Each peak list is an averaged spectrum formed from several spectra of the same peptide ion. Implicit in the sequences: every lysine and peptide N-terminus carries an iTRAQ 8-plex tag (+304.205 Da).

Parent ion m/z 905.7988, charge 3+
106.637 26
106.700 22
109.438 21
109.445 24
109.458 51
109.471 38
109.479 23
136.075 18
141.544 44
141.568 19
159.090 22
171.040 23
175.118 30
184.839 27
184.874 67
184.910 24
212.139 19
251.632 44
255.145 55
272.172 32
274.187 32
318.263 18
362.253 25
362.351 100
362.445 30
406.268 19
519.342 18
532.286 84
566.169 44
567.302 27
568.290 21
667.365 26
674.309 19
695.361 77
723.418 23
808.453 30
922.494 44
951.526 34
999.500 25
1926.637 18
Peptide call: FDGAINVDITEFQ(deam)TN(deam)LVPYPR
Certainty: strong, 85%
Runners-up: another sequence or form [very weak, 15%]
Bonds covered: 7 of 20
Marked peaks: 136.08 -> Y immonium, 175.12 -> y1, 255.15 -> y2-NH3, 272.17 -> y2, 532.29 -> y4, 567.30 -> b2, 667.37 -> a4, 695.36 -> b4, 808.45 -> b5, 922.49 -> b6

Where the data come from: This one is from Arabidopsis thaliana. Fragmented by HCD.